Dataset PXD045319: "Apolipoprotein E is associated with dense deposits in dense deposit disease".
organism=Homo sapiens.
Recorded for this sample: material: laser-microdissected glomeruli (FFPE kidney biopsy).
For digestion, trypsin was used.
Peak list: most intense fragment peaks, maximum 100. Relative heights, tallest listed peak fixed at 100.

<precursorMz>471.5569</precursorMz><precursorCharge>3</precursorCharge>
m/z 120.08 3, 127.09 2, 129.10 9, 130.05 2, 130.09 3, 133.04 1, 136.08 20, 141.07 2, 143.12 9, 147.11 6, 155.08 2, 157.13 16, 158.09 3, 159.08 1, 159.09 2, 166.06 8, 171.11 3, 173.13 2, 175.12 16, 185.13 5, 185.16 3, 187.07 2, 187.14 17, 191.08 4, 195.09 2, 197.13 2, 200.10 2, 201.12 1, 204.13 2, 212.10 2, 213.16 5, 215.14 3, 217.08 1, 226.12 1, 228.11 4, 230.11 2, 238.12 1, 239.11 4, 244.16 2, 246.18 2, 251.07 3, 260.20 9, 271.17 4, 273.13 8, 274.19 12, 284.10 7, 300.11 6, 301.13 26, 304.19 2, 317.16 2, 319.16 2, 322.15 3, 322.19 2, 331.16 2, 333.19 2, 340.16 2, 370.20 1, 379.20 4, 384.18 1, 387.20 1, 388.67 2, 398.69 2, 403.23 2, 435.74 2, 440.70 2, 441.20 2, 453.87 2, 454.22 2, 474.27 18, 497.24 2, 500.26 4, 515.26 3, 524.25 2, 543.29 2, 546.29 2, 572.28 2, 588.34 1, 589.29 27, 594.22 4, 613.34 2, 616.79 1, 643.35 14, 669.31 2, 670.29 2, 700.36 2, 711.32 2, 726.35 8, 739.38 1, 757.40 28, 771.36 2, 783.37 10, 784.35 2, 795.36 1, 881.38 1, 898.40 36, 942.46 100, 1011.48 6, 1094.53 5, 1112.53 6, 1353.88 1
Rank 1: YHTIN(+0.98)GHN(+0.98)AEVR (prob. 0.98)
Modified residues: deamidation on N5 and deamidation on N8 | Theoretical neutral mass: 1411.6480 Da | Mass error: +0.6 ppm | Explained intensity: 37% | Bonds covered: 10 of 11 | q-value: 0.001 | From protein: Heterogeneous nuclear ribonucleoproteins A2/B1 (HNRNPA2B1, P22626) | Location: 174-185 | Neutral mass: 1411.649 Da
Peak labels: 898.40 y8, 589.29 y5, 301.13 b2, 136.08 imm Y, 474.27 y4, 175.12 y1, 274.19 y2, 783.37 y7, 726.35 y6, 273.13 a2, 1112.53 y10, 1011.48 y9, 1094.53 y10-H2O, 158.09 y1-NH3, 515.26 b4, 441.20 y8-NH3^2, 403.23 y3, 440.70 y8-H2O^2, 669.31 b6-H2O, 670.29 b6-NH3, 881.38 y8-NH3, 616.79 y11-NH3^2